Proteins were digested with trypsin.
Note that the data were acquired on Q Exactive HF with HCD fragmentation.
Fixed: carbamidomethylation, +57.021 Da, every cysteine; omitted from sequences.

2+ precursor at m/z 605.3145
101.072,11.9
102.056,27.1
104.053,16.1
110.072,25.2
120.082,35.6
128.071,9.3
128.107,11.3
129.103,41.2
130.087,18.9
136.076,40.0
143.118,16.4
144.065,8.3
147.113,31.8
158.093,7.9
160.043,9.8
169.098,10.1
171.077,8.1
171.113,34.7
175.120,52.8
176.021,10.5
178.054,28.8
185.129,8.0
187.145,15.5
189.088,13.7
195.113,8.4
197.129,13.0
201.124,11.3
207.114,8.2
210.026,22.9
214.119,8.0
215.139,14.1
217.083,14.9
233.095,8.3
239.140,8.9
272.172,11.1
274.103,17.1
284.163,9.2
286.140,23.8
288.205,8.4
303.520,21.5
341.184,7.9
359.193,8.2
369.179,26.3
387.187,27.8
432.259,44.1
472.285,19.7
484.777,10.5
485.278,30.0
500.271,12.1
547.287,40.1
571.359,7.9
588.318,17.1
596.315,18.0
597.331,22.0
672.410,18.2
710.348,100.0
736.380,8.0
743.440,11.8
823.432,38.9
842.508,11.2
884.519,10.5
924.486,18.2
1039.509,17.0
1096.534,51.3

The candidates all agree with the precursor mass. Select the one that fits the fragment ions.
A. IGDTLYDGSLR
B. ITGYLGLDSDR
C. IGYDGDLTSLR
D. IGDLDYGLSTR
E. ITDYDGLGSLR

A, peptide IGDTLYDGSLR.

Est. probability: 99%
Fragment ions: 136.08 -> imm Y, 143.12 -> a2, 158.09 -> y1-NH3, 171.11 -> b2, 175.12 -> y1, 187.15 -> internal TL-CO, 189.09 -> internal DT-CO, 197.13 -> internal TL-H2O, 201.12 -> internal SL, 215.14 -> internal TL, 217.08 -> internal DT, 274.10 -> internal GDT, 286.14 -> b3, 288.21 -> y2, 359.19 -> a4, 369.18 -> b4-H2O, 387.19 -> b4, 432.26 -> y4, 500.27 -> b5, 547.29 -> y5, 596.32 -> precursor-H2O^2+, 710.35 -> y6, 823.43 -> y7, 924.49 -> y8, 1039.51 -> y9, 1096.53 -> y10